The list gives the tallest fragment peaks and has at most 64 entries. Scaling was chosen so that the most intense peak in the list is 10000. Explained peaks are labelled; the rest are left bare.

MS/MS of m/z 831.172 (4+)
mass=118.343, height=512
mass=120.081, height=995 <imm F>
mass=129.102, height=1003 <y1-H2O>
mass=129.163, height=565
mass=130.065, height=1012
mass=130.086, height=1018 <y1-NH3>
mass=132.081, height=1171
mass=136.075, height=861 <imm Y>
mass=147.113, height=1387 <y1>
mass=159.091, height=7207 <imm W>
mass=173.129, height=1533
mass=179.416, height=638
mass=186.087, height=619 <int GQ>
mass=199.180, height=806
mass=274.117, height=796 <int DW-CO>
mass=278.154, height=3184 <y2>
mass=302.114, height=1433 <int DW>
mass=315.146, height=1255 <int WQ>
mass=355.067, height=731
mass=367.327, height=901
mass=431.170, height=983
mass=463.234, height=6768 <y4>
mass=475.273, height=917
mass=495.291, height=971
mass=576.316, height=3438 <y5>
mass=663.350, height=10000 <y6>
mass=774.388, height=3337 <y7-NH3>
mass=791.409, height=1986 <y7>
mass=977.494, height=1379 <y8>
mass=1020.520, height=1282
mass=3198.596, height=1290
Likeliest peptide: LQSSFWIVDKQHVYIGSAGLDWQSLGQMK - fairly confident
Mods: none | Formula: C152H229N39O43S | Calculated monoisotopic mass: 3320.6652 Da | Explained intensity: 78% | From protein: Inactive phospholipase D5 (PLD5, Q8N7P1) | Species: Homo sapiens

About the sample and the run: Material from Homo sapiens was analysed. The proteins had been digested by trypsin. Dissociation method: HCD.